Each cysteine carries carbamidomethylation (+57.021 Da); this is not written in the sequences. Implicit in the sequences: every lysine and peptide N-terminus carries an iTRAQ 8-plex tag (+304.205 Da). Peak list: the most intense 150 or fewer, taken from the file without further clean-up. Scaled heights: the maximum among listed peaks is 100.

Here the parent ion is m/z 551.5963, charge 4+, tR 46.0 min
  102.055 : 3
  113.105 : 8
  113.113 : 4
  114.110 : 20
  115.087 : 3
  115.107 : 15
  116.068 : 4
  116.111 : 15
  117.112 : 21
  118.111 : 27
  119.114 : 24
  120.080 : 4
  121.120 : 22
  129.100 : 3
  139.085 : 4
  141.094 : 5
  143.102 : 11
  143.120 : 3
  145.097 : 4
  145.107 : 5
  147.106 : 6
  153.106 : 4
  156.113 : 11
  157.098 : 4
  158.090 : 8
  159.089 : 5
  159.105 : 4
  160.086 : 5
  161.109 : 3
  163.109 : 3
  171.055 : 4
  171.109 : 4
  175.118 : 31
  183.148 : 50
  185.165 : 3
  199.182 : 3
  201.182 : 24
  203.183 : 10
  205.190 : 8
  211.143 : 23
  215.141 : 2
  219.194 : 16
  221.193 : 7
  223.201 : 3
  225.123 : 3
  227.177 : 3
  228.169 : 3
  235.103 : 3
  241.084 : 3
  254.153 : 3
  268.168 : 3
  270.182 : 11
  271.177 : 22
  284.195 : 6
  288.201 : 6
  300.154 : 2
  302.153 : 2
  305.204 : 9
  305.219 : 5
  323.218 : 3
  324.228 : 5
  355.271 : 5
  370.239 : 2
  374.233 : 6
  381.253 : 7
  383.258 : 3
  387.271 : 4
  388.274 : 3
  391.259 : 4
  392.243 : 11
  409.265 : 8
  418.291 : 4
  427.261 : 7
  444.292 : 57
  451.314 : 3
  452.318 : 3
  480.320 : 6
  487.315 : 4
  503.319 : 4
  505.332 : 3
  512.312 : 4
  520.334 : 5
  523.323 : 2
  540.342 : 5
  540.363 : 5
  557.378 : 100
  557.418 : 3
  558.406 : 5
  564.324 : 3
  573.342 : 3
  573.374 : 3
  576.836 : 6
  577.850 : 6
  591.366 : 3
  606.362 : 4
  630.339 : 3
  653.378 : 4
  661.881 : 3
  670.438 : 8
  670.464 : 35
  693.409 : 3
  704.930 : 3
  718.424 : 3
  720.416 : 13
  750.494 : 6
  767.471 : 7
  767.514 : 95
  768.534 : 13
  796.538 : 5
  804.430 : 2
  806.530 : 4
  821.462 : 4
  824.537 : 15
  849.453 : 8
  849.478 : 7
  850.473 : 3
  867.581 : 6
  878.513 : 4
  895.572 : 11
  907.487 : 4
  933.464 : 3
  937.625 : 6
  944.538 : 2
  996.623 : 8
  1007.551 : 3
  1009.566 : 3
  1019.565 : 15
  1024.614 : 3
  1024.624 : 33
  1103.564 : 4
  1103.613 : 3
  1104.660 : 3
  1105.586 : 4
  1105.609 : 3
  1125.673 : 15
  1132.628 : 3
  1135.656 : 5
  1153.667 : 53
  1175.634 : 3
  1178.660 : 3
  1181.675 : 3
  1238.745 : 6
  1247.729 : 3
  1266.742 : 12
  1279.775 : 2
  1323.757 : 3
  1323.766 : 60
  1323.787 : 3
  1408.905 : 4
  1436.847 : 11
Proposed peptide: SKAEELGLPILGVLR
Estimated confidence: high, 99%
Alternative assignments: none
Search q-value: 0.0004 | Observed mass: 2202.356 Da | Residues whose order the peaks leave open: none
Interpreted peaks:
- y(1) +R, 175.118
- y(2) +L, 288.201
- y(3) +V, 387.271
- y(4) +G, 444.292
- y(5) +L, 557.378
- y(6) +I, 670.464
- y(7) +P, 767.514
- y(9) +GL, 937.625
- b(1) +S, 392.243
- b(2) +K, 824.537
- b(3) +A, 895.572
- b(4) +E, 1024.624
- b(5) +E, 1153.667
- b(6) +L, 1266.742
- b(7) +G, 1323.766
- b(8) +L, 1436.847
- b(9)(2+) +P, 767.471
- y(1)-17, 158.090
- y(2)-17, 271.177
- y(3)-17, 370.239
- y(4)-17, 427.261
- y(5)-17, 540.342
- y(7)-17, 750.494
- b(2)-18, 806.530
- b(5)-18, 1135.656
- b(7)-18(2+), 653.378
- a(2), 796.538
- a(3), 867.581
- a(4), 996.623
- a(5), 1125.673
- internal-GV, 157.098
- internal-LP-28, 183.148
- internal-LP, 211.143
- internal-IL, 227.177
- internal-GLP, 268.168
- internal-LGV, 270.182
- internal-LGL, 284.195
- internal-ELG, 300.154
- internal-LPI, 324.228
- internal-PILGV, 480.320
- imm. E, 102.055
- tag reporter, 113.105
- tag reporter, 113.113
- tag reporter, 114.110
- tag reporter, 115.107
- tag reporter, 116.111
- tag reporter, 117.112
- tag reporter, 118.111
- tag reporter, 119.114
- tag reporter, 121.120

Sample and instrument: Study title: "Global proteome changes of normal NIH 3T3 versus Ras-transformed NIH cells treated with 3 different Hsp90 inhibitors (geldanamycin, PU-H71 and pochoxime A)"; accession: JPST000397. Sampled organism(s): Mus musculus. Recorded for this sample: material: cultured fibroblast cells; time: 24 h treatment; medium: DMEM with 10% fetal bovine serum; mixed in run: normal NIH-3T3 and Ras-transformed NIH-3T3 cells treated with vehicle (DMSO), geldanamycin, PU-H71 or pochoxime A. Proteins were digested with trypsin. Acquisition instrument: TripleTOF 5600.